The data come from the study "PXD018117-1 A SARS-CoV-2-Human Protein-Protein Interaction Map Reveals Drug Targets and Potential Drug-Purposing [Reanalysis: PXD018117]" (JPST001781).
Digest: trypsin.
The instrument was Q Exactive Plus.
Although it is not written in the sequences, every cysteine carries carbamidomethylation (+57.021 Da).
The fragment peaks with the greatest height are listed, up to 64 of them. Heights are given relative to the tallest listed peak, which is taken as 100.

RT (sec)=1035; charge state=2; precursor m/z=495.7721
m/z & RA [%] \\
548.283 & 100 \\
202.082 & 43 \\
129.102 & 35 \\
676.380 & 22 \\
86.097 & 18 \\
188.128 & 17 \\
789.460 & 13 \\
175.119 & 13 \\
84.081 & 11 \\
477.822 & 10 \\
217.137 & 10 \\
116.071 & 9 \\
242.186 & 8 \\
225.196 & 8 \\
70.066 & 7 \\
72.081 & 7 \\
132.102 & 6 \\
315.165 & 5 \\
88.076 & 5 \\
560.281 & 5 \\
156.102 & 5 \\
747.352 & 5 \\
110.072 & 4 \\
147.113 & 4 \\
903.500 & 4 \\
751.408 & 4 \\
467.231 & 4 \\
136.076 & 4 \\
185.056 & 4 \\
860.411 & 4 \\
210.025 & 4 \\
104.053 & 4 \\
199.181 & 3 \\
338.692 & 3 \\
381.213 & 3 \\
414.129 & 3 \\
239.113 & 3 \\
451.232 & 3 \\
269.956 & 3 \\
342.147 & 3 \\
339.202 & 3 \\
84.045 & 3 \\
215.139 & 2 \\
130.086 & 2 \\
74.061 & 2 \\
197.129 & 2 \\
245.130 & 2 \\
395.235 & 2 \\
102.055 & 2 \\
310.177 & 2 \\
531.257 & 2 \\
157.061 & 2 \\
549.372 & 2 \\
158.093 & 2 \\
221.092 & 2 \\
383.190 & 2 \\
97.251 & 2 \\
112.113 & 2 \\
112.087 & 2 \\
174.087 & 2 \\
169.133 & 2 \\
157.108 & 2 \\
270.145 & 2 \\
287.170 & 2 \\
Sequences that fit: {"SNLKPFER": 0.99}
PTMs: none
Formula: C44H71N13O13
Precursor mass error: +0.2 ppm
Share of listed intensity explained: 58%
Bond coverage: 6 of 7
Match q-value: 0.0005
Measured neutral mass: 989.530 Da
Residues the ladder does not order: F6-E7
Identified fragments:
- y1, 175.119
- y3, 451.232
- y4, 548.283
- y5, 676.380
- y5++, 338.692
- y6, 789.460
- y6++, 395.235
- y7, 903.500
- b2, 202.082
- b3, 315.165
- y1-H2O, 157.108
- y1-NH3, 158.093
- y4-NH3, 531.257
- b2-NH3, 185.056
- a2, 174.087
- a3, 287.170
- int. LK, 242.186
- int. PF, 245.130
- imm(P), 70.066
- imm(E-H2O), 84.045
- imm(K-NH3), 84.081
- imm(L/I), 86.097
- imm(E), 102.055
- imm(R-NH3), 112.087